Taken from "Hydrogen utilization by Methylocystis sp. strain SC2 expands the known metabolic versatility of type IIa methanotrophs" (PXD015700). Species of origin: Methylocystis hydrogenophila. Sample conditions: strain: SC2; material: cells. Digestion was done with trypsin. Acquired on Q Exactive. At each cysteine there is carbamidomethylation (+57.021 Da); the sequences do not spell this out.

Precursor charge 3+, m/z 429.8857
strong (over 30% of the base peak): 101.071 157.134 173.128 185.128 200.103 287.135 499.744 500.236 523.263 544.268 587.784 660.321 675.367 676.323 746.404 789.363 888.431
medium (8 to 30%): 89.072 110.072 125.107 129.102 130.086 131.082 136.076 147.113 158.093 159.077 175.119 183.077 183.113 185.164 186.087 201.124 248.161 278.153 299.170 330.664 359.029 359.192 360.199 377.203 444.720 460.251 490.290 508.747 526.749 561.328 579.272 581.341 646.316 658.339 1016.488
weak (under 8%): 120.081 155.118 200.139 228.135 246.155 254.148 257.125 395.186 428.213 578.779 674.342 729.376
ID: LSAQVEHYNAR
Probability correct: 99%
Modified residues: none
Chemical formula: C55H86N18O18
Theoretical neutral mass: 1286.6367 Da
Matched intensity: 58%
Cleavages seen: 10 of 10
Residues the ladder does not order: none
Annotation: 101.071 [immonium Q] | 110.072 [immonium H] | 131.082 [internal SA-CO] | 136.076 [immonium Y] | 158.093 [y1-NH3] | 159.077 [internal SA] | 173.128 [a2] | 175.119 [y1] | 183.113 [b2-H2O] | 186.087 [internal NA] | 200.103 [internal AQ] | 200.139 [internal QV-CO] | 201.124 [b2] | 228.135 [internal QV] | 246.155 [y2] | 254.148 [b3-H2O] | 287.135 [internal SAQ] | 299.170 [internal AQV] | 330.664 [y5++] | 360.199 [y3] | 395.186 [y6++] | 428.213 [internal AQVE] | 444.720 [y7++] | 499.744 [y8-H2O++] | 500.236 [y8-NH3++] | 508.747 [y8++] | 523.263 [y4] | 544.268 [y9++] | 578.779 [y10-H2O++] | 579.272 [y10-NH3++] | 587.784 [y10++] | 660.321 [y5] | 789.363 [y6] | 888.431 [y7] | 1016.488 [y8]